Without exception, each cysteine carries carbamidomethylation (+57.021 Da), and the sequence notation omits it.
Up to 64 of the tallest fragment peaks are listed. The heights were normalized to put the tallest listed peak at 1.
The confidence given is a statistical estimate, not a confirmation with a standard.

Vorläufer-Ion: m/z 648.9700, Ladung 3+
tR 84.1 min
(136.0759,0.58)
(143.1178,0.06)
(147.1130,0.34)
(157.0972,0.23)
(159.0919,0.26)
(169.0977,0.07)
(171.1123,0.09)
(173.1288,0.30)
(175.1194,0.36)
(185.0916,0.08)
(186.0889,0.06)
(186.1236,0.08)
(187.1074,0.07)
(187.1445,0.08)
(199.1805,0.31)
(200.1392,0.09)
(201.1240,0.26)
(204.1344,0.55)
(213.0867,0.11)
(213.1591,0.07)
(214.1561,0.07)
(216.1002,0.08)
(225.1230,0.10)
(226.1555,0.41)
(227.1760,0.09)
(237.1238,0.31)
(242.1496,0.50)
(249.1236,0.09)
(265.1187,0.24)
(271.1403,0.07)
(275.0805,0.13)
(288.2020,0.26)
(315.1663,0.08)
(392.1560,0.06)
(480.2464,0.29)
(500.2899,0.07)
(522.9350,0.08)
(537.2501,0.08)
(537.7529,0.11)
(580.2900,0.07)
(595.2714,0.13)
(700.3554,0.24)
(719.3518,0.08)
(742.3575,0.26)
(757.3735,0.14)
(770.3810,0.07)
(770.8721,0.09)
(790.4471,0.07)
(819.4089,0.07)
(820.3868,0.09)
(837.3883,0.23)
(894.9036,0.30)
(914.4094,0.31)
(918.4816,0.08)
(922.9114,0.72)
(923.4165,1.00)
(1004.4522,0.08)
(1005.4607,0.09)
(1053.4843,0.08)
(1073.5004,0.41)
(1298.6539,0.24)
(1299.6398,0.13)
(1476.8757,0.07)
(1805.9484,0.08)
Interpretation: VGNCNTPKPSFFDFEGK isolated at M+1
Confidence: leaning
Runners-up: VGN[Deamidated]CNTPKPSFFDFEGK, doubtful
The extra dalton could be deamidation or an isotope peak.
Protein's organism: Homo sapiens
Precursor neutral mass: 1943.888 Da (M+1 peak)
Explained peaks for the first candidate:
(136.0759,0.58) (?)
(143.1178,0.06) (?)
(147.1130,0.34) (y1)
(157.0972,0.23) (b2)
(159.0919,0.26) (?)
(169.0977,0.07) (?)
(171.1123,0.09) (?)
(173.1288,0.30) (?)
(175.1194,0.36) (?)
(185.0916,0.08) (?)
(186.0889,0.06) (?)
(186.1236,0.08) (y2-H2O)
(187.1074,0.07) (y2-NH3)
(187.1445,0.08) (?)
(199.1805,0.31) (?)
(200.1392,0.09) (?)
(201.1240,0.26) (?)
(204.1344,0.55) (y2)
(213.0867,0.11) (?)
(213.1591,0.07) (?)
(214.1561,0.07) (?)
(216.1002,0.08) (?)
(225.1230,0.10) (?)
(226.1555,0.41) (?)
(227.1760,0.09) (?)
(237.1238,0.31) (?)
(242.1496,0.50) (?)
(249.1236,0.09) (?)
(265.1187,0.24) (?)
(271.1403,0.07) (b3)
(275.0805,0.13) (?)
(288.2020,0.26) (?)
(315.1663,0.08) (y3-H2O)
(392.1560,0.06) (?)
(480.2464,0.29) (y4)
(500.2899,0.07) (?)
(522.9350,0.08) (?)
(537.2501,0.08) (y9^2)
(537.7529,0.11) (y9^2 M+1)
(580.2900,0.07) (?)
(595.2714,0.13) (y5)
(700.3554,0.24) (y12^2)
(719.3518,0.08) (?)
(742.3575,0.26) (?)
(757.3735,0.14) (y13^2)
(770.3810,0.07) (?)
(770.8721,0.09) (?)
(790.4471,0.07) (?)
(819.4089,0.07) (?)
(820.3868,0.09) (?)
(837.3883,0.23) (y14^2)
(894.9036,0.30) (?)
(914.4094,0.31) (y16-NH3^2)
(918.4816,0.08) (?)
(922.9114,0.72) (y16^2)
(923.4165,1.00) (y16^2 M+1)
(1004.4522,0.08) (?)
(1005.4607,0.09) (?)
(1053.4843,0.08) (?)
(1073.5004,0.41) (y9)
(1298.6539,0.24) (y11)
(1299.6398,0.13) (?)
(1476.8757,0.07) (?)
(1805.9484,0.08) (?)

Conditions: This sample is of Homo sapiens origin. Sample details: strain: K562; material: cultured cells; fraction: SCX fraction 4; method: Q Exactive, label-free. Proteins were digested with trypsin. Fragmentation technique: HCD.